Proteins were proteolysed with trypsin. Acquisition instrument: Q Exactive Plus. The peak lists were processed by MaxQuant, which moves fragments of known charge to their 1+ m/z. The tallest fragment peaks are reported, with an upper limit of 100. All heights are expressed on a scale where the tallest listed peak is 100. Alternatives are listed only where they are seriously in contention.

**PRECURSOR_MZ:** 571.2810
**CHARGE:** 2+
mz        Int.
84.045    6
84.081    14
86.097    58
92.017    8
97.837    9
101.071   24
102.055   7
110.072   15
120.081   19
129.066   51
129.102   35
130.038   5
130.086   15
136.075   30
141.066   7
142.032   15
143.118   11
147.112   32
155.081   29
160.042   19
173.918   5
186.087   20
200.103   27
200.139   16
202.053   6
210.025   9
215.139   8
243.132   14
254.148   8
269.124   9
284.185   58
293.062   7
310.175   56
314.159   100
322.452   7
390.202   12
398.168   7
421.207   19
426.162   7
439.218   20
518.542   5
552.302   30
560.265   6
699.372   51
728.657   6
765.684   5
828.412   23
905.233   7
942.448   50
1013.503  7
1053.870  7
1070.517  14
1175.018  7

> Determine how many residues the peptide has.
Number of residues: 10.

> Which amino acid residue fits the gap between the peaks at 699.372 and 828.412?
The distance between the peaks is 129.040, which fits the residue mass of glutamate (E), 129.043.

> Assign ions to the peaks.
{"immonium E-H2O": 84.045, "immonium K-NH3": 84.081, "immonium L/I": 86.097, "a2": 101.071, "immonium E": 102.055, "immonium F": 120.081, "b2": 129.066, "y1-H2O": 129.102, "y1-NH3": 130.086, "immonium Y": 136.075, "y1": 147.112, "internal-AN": 186.087, "b3": 200.103, "internal-LE-CO": 215.139, "internal-LE": 243.132, "y2": 310.175, "internal-EFL": 390.202, "y3-H2O": 421.207, "b5-NH3": 426.162, "y3": 439.218, "y4": 552.302, "y5": 699.372, "y6": 828.412, "y7": 942.448, "y9": 1070.517}

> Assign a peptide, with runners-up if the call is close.
AGANEFLEYK
Match probability: 0.99